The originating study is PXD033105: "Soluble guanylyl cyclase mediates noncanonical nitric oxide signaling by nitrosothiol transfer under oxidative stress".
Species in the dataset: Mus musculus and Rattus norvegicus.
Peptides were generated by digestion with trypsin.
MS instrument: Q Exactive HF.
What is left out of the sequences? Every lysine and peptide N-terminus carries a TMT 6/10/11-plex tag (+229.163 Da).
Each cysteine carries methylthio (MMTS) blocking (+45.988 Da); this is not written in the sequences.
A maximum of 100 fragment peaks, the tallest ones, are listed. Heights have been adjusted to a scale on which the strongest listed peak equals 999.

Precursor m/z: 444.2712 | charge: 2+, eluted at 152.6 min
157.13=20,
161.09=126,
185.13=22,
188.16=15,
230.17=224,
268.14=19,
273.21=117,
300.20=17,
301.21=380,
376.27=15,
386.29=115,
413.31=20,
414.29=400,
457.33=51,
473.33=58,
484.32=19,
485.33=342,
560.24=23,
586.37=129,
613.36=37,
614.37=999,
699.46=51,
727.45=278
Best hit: ALAELAA (confidence 90%)
Mods: only the fixed ones
Matched intensity: 94%
Order taken from the database: none
Fragment annotation: y2+ (161.09), b1+ (301.21), b2+ (414.29), b3+ (485.33), b4+ (614.37), b5+ (727.45), a1+ (273.21), a2+ (386.29), a3+ (457.33), a4+ (586.37), a5+ (699.46), internal LA-CO (157.13), internal LA (185.13), cleaved tag (230.17)